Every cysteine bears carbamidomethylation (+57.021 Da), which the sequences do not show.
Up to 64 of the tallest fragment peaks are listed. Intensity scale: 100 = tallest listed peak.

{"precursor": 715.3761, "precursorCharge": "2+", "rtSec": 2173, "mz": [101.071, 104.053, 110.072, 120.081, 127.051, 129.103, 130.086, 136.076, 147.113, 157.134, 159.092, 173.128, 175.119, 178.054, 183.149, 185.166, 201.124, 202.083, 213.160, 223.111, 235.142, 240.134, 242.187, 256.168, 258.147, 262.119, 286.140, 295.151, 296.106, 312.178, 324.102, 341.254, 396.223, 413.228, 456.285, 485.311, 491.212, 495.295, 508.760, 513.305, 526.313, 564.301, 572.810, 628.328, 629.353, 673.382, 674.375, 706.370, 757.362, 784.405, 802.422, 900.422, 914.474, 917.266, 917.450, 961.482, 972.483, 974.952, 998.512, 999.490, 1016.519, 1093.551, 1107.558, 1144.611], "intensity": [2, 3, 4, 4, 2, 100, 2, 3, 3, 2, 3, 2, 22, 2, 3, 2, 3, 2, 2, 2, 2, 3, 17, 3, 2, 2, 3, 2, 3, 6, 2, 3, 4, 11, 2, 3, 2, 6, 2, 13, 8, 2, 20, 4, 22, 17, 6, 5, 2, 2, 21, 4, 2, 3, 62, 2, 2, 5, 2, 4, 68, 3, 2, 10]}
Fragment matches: 175.119 is y1 +R, 312.178 is y2 +H, 413.228 is y3 +T, 526.313 is y4 +I, 673.382 is y5 +F, 802.422 is y6 +E, 917.450 is y7 +D, 1016.519 is y8 +V, 508.760 is y8^2, 1144.611 is y9 +K, 572.810 is y9^2, 629.353 is y10^2 +L, 286.140 is b3 +GDL, 513.305 is b5 +KV, 628.328 is b6 +D, 295.151 is y2-NH3, 784.405 is y6-H2O, 900.422 is y7-NH3, 998.512 is y8-H2O, 999.490 is y8-NH3, 564.301 is y9-NH3^2, 396.223 is b4-H2O, 495.295 is b5-H2O, 258.147 is a3, 485.311 is a5, 706.370 is parent-H2O^2, 242.187 is LK internal, 341.254 is LKV internal, 456.285 is DLKV internal, 491.212 is VDEF internal, 110.072 is immonium H, 120.081 is immonium F
Sequence: GDLKVDEFITHR
Estimated probability: 99%
PTMs: none | Molecular formula: C63H100N18O20 | Calculated mass: 1428.7361 Da | Mass error: +1.1 ppm | Cleavages seen: 10 of 11 | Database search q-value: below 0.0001 | Species: Gibberella zeae | Observed mass: 1428.738 Da

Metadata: Origin (species): Fusarium graminearum. The study characterises heat shock-induced stress granule-like structures in the wheat pathogen Fusarium graminearum, using purification followed by RNA-seq and proteomics. Proteins in the stress granule-enriched fraction were compared with whole-cell lysate under heat shock to find putative stress granule components, such as the mRNA export factor FgYra1. The sample: extract: stress granule-enriched fraction. Proteins were proteolysed with trypsin. Recorded on Q Exactive.